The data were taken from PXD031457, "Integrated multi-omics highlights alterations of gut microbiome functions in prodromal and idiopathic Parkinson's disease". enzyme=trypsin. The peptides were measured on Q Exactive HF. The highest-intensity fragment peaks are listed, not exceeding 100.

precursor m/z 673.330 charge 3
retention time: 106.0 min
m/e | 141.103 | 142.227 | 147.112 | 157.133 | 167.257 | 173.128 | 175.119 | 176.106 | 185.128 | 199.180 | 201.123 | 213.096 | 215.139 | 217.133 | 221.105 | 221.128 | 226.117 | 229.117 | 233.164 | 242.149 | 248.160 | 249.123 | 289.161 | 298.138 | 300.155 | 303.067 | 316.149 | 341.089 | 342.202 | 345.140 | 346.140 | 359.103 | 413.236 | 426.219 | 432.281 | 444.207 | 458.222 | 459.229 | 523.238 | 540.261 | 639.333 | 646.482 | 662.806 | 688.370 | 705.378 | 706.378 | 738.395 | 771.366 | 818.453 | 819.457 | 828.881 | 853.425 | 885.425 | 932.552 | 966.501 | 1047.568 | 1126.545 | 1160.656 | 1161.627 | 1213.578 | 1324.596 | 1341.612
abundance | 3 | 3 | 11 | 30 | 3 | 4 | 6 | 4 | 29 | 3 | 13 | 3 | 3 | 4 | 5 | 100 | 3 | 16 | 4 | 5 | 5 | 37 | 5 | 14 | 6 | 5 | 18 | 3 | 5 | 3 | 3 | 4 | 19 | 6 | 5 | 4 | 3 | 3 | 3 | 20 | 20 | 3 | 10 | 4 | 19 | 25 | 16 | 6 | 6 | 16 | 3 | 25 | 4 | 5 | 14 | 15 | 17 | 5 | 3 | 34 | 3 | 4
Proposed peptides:
  TFIDSLQSC[+57.0215]LDVVNHNR (confidence 99%)
Modified residues: carbamidomethylation on C9
Monoisotopic mass: 2016.9687 Da
Share of listed intensity explained: 60%
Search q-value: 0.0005
Order taken from the database: T1-F2, S5-L6
Annotated peaks: 173.128 [int(SL-CO)] | 175.119 [y1] | 201.123 [int(SL)] | 221.128 [a2] | 229.117 [int(ID)] | 242.149 [int(LQ)] | 249.123 [b2] | 289.161 [y2] | 298.138 [int(IDS-H2O)] | 316.149 [int(IDS)] | 426.219 [y3] | 444.207 [int(DSLQ)] | 459.229 [b4-H2O] | 523.238 [y4-NH3] | 540.261 [y4] | 639.333 [y5] | 662.806 [y11-NH3^2] | 738.395 [y6] | 771.366 [y13^2] | 828.881 [y14^2] | 853.425 [y7] | 885.425 [y15^2] | 966.501 [y8] | 1126.545 [y9] | 1213.578 [y10] | 1324.596 [y11-NH3] | 1341.612 [y11]